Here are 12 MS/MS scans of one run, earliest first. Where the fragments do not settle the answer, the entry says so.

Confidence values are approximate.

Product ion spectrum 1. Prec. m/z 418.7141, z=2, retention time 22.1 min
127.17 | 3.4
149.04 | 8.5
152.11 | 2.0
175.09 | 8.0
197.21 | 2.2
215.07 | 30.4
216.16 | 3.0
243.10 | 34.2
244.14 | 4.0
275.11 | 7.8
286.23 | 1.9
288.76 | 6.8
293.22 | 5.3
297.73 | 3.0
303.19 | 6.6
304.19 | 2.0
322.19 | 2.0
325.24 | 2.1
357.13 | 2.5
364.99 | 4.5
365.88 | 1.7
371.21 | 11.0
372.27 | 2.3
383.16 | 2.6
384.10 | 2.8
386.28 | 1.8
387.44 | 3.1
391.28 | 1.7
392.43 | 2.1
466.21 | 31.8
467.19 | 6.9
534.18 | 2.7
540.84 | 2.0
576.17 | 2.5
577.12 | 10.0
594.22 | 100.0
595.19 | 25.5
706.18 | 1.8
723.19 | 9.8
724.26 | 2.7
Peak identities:
* 175.09 = y1
* 215.07 = a2
* 243.10 = b2
* 297.73 = y6^2
* 303.19 = y3
* 371.21 = b4
* 372.27 = b4+i
* 466.21 = y4
* 467.19 = y4+i
* 534.18 = b5
* 577.12 = y6-NH3 or a6
* 594.22 = y6
* 595.19 = y6+i
* 723.19 = y7
* 724.26 = y7+i
Proposed peptide: LEGAYAGR (prob. 0.99)
PTMs: none; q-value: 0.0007; Protein's organism: Pseudomonas putida; Order taken from the database: G3-A4, A6-G7

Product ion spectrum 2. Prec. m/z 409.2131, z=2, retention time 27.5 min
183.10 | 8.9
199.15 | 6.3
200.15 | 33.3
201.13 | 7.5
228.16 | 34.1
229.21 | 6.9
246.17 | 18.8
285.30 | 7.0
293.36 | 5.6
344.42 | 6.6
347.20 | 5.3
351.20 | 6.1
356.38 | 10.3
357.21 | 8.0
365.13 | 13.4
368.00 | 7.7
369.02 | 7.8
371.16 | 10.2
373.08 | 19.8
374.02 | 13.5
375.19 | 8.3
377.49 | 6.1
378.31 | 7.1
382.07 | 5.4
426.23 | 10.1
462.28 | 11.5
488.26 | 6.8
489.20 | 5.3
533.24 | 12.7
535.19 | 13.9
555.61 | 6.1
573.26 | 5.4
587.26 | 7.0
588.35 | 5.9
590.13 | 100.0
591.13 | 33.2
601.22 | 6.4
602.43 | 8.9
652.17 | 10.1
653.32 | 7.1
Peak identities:
* 200.15 = a2
* 228.16 = b2
* 285.30 = b3
* 375.19 = y3
* 426.23 = b5-NH3
* 462.28 = y4
* 533.24 = y5
* 573.26 = y6-NH3
* 590.13 = y6
* 591.13 = y6+i
Proposed peptide: NLGASPMK (prob. 0.98)
PTMs: none; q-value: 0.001; Protein's organism: Pseudomonas putida; Order taken from the database: N1-L2, P6-K8

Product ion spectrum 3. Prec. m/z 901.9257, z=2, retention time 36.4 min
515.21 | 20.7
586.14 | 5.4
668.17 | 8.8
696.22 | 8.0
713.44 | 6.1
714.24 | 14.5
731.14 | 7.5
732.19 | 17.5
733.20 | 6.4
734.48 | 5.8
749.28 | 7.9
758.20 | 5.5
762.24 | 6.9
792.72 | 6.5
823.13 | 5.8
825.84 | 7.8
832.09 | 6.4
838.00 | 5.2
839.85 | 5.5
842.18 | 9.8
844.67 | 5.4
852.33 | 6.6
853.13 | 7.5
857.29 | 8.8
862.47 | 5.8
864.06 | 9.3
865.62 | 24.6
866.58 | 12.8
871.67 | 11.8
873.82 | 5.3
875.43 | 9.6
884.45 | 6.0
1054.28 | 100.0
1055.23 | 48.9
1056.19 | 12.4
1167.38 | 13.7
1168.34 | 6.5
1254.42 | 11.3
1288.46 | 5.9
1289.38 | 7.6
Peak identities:
* 515.21 = y5
* 586.14 = y6
* 714.24 = y16^2
* 731.14 = b7-H2O
* 732.19 = b7-NH3
* 733.20 = b7-NH3+i
* 749.28 = b7
* 758.20 = y8
* 1054.28 = y12
* 1055.23 = y12+i
* 1167.38 = y13
* 1168.34 = y13+i
* 1254.42 = y14
* 1288.46 = b14
Proposed peptide: M[+15.9949]DNATSLPAGAATAPAAEK (prob. 0.90)
PTMs: oxidation on M1; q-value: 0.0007; Protein's organism: Pseudomonas putida; Order taken from the database: M1-N3, A4-T5, P8-A11, A12-T13, P15-K19

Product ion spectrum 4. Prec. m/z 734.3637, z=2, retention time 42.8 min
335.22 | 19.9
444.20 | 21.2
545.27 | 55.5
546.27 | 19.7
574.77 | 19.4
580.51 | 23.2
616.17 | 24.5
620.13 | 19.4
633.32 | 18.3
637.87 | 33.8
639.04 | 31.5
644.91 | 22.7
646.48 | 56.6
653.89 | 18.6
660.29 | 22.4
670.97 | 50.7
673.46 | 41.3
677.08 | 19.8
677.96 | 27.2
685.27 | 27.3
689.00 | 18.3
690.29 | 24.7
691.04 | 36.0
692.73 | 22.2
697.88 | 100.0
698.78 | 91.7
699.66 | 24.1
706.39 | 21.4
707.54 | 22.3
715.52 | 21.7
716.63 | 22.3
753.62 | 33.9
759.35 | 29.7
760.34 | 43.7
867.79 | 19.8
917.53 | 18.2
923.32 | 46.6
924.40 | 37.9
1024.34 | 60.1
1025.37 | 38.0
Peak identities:
* 444.20 = b5
* 545.27 = b6
* 546.27 = b6+i
* 616.17 = y5
* 673.46 = y6
* 690.29 = b7-H2O
* 760.34 = y7
* 923.32 = y8
* 1024.34 = y9
* 1025.37 = y9+i
Proposed peptide: ATDGVTYSGVEQLK (prob. 0.90)
PTMs: none; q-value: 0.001; Protein's organism: Pseudomonas putida; Order taken from the database: A1-V5, V10-K14

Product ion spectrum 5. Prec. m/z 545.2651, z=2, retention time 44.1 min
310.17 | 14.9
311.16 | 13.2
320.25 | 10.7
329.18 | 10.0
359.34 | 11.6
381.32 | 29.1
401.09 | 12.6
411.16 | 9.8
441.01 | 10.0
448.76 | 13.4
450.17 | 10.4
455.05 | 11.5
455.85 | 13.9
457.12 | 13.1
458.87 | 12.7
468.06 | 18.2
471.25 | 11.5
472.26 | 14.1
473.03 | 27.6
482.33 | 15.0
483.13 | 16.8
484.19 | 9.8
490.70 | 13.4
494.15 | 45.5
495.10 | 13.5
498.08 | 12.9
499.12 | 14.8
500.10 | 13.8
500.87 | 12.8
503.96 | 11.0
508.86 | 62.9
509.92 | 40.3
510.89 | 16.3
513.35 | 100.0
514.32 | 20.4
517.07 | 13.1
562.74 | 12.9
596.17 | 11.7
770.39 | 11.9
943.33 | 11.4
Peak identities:
* 310.17 = y2
* 320.25 = b3
* 381.32 = y3
* 483.13 = b4
* 494.15 = y4
* 495.10 = y4+i
* 596.17 = b5
* 770.39 = y6
* 943.33 = b8
Proposed peptide: M[+15.9949]GDYIIAYK (prob. 0.99)
PTMs: oxidation on M1; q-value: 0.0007; Protein's organism: Pseudomonas putida; Order taken from the database: M1-D3

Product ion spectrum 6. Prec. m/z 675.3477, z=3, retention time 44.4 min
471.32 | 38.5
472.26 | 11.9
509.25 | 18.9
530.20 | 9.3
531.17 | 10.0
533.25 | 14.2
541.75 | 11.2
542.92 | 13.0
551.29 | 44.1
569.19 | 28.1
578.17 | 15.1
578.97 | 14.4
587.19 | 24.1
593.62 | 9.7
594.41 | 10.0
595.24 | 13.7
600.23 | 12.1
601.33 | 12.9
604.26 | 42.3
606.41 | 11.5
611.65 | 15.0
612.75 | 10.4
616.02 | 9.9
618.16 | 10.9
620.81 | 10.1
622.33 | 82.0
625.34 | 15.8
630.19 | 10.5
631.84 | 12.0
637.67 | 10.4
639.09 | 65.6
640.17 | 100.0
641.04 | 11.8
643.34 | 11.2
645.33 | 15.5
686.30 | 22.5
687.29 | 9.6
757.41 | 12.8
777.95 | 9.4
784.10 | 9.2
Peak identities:
* 471.32 = y4
* 472.26 = y4+i
* 541.75 = b11^2
* 542.92 = y11^2
* 625.34 = b6
* 686.30 = y6
* 687.29 = y6+i
* 757.41 = y7
Proposed peptide: AIQQAIEEGAAANASQPQVK (prob. 0.90)
PTMs: none; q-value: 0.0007; Protein's organism: Pseudomonas putida; Order taken from the database: A1-I6, E7-G9, A12-N13, S15-Q16, P17-K20

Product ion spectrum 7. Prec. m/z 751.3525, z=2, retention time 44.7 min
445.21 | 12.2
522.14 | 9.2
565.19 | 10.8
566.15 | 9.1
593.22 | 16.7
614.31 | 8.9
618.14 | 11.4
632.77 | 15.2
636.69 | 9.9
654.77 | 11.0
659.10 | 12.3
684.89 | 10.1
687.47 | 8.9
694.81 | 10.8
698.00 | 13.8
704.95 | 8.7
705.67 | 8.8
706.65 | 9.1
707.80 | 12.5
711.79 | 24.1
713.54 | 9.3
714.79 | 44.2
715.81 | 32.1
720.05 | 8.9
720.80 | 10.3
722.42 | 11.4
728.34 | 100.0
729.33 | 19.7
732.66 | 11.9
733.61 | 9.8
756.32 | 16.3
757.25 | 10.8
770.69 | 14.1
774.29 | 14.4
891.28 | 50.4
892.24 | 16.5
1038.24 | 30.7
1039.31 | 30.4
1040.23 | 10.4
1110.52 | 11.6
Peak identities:
* 445.21 = y4
* 593.22 = b6-H2O
* 728.34 = y7
* 729.33 = y7+i
* 756.32 = b7-H2O
* 774.29 = b7
* 891.28 = y8
* 892.24 = y8+i
* 1110.52 = b11-H2O
Proposed peptide: YGATAFYPGEAQAR (prob. 0.90)
PTMs: none; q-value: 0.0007; Protein's organism: Pseudomonas putida; Order taken from the database: Y1-F6, P8-E10, A11-R14

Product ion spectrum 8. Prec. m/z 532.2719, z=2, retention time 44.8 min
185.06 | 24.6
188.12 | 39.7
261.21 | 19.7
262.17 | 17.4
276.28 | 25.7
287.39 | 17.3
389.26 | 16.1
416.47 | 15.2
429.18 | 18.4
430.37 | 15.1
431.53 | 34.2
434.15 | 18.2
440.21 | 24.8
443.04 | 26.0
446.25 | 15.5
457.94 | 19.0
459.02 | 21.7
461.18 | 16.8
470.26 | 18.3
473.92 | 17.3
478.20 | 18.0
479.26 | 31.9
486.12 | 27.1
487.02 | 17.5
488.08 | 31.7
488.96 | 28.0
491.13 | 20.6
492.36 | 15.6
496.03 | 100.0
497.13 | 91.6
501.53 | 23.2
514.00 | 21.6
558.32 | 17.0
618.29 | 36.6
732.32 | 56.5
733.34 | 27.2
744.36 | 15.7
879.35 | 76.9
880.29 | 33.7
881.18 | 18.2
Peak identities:
* 185.06 = b2
* 276.28 = y2
* 389.26 = y3
* 429.18 = b4-NH3
* 440.21 = y8^2
* 446.25 = b4
* 618.29 = y6
* 732.32 = y7
* 733.34 = y7+i
* 879.35 = y8
* 880.29 = y8+i
Proposed peptide: ALFNGGDLEK (prob. 0.99)
PTMs: none; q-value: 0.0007; Protein's organism: Pseudomonas putida; Order taken from the database: A1-L2, G5-D7, E9-K10

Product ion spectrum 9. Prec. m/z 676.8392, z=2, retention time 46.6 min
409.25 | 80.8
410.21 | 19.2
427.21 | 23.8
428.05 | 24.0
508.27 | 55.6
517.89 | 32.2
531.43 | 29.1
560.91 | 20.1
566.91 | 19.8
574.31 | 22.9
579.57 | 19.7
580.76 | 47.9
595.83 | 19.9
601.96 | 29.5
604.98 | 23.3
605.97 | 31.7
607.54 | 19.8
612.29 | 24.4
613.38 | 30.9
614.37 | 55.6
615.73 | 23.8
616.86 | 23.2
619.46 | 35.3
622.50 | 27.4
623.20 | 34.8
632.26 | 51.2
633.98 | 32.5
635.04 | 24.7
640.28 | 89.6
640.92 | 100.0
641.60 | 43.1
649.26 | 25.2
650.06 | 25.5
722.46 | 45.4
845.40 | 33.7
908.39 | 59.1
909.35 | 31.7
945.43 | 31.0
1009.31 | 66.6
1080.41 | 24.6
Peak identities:
* 409.25 = y3
* 410.21 = y3+i
* 427.21 = b5-H2O
* 428.05 = b5-NH3
* 508.27 = y4
* 722.46 = y6
* 845.40 = b9
* 908.39 = y8
* 909.35 = y8+i
Proposed peptide: SNAATGETLVSFR (prob. 0.99)
PTMs: none; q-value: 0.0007; Protein's organism: Pseudomonas putida; Order taken from the database: S1-T5, G6-E7, T8-L9, S11-R13

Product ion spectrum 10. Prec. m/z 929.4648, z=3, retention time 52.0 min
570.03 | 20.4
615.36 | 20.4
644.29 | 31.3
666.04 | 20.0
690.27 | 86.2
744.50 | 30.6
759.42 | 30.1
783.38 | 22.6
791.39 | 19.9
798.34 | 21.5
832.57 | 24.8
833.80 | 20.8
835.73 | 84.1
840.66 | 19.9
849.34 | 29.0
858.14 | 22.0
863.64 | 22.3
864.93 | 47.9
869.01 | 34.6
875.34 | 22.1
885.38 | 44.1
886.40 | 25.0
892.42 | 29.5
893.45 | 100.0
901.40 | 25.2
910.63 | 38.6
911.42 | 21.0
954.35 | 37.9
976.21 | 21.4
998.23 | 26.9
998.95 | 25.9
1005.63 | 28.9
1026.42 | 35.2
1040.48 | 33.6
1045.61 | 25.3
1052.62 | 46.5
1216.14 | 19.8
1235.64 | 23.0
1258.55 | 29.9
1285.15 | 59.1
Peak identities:
* 615.36 = y7-H2O
* 690.27 = y8
* 791.39 = y9
* 954.35 = y10
* 998.95 = b19^2
* 1052.62 = y21^2
* 1235.64 = b25^2
* 1285.15 = b26^2
Proposed peptide: GQPVTEANPQANDVAVLQYTGGTTGVAK (prob. 0.60) or another sequence or form (prob. 0.40)

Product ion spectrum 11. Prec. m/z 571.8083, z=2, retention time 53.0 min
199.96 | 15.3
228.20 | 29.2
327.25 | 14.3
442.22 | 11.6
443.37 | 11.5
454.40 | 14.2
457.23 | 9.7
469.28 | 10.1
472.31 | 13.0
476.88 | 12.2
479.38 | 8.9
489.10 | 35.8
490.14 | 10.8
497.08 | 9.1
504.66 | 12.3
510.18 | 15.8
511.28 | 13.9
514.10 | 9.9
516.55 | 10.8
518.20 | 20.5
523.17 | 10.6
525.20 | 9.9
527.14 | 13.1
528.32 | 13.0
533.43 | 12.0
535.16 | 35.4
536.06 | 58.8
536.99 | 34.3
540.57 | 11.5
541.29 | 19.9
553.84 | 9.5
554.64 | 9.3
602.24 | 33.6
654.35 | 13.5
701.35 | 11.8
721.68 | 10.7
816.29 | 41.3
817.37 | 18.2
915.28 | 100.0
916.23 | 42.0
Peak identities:
* 199.96 = a2
* 228.20 = b2
* 327.25 = b3
* 442.22 = b4
* 489.10 = y4
* 490.14 = y4+i
* 523.17 = b5-H2O
* 541.29 = b5
* 602.24 = y5
* 654.35 = b6
* 701.35 = y6
* 816.29 = y7
* 817.37 = y7+i
* 915.28 = y8
* 916.23 = y8+i
Proposed peptide: NIVDVLDAQR (prob. 0.99)
PTMs: none; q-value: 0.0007; Protein's organism: Pseudomonas putida; Order taken from the database: N1-I2, D7-R10

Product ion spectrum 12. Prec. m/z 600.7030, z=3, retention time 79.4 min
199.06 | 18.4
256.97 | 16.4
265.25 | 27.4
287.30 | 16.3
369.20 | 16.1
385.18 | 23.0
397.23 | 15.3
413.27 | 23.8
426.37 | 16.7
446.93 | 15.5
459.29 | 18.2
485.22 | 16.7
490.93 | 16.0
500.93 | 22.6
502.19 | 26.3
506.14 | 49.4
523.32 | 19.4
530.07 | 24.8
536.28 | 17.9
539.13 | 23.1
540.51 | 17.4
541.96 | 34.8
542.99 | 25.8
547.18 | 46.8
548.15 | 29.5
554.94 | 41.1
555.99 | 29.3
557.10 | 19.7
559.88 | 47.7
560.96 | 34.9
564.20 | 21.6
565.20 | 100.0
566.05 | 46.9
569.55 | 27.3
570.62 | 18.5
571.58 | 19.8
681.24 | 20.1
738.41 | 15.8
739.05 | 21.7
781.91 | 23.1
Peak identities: none made
Proposed peptide: not identified

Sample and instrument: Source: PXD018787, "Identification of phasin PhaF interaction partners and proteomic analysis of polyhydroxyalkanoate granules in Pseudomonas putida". The sample is from Pseudomonas putida KT2440. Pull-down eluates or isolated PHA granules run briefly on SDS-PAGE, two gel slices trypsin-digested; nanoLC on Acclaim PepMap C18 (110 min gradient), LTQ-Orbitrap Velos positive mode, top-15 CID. The sample: strain: KT2440; material: PHA granules; medium: M63 nitrogen-limited minimal medium with 15 mM sodium octanoate; time: 24 hours; extract: glycerol gradient granule isolation. Cleavage enzyme: trypsin. The fragmentation method was CID, and the measurements were made on LTQ Orbitrap Velos. Fragments were measured at unit resolution, so match them within 0.5 m/z.